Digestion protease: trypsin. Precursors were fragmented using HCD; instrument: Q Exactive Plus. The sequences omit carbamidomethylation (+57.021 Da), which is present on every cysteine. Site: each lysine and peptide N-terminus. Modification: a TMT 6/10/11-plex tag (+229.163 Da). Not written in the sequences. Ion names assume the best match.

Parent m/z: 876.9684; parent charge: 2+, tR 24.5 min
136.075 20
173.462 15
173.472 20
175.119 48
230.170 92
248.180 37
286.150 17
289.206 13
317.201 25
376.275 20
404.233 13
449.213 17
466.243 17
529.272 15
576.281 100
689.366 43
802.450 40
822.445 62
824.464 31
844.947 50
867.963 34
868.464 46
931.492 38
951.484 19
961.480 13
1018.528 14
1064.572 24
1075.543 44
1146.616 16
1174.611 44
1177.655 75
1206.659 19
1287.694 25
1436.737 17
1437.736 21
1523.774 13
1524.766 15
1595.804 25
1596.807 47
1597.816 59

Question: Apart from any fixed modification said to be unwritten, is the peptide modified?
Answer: No.

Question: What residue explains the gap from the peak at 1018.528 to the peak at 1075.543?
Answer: The two peaks differ by 57.015; this matches glycine (G), residue mass 57.021.

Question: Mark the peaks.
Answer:
| m/z | ion |
|---|---|
| 175.12 | y1+ |
| 466.24 | y3+ |
| 822.45 | y7+ |
| 951.48 | y8+ |
| 1064.57 | y9+ |
| 1177.66 | y10+ |
| 1436.74 | y13+ |
| 317.20 | b1+ |
| 404.23 | b2+ |
| 576.28 | b4+ |
| 689.37 | b5+ |
| 802.45 | b6+ |
| 931.49 | b7+ |
| 1018.53 | b8+ |
| 1075.54 | b9+ |
| 1174.61 | b10+ |
| 1287.69 | b11+ |
| 286.15 | y2-NH3+ |
| 449.21 | y3-NH3+ |
| 289.21 | a1+ |
| 1146.62 | a10+ |
| 867.96 | parent-H2O++ |
| 136.08 | immonium Y |
| 230.17 | whole tag |
| 868.46 | parent-H2O++ isotope |
| 1437.74 | y13+ isotope |

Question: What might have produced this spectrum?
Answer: SSGDLLESGVLYQR (confident)

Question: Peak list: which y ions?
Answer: y1, y3, y7, y8, y9, y10 and y13.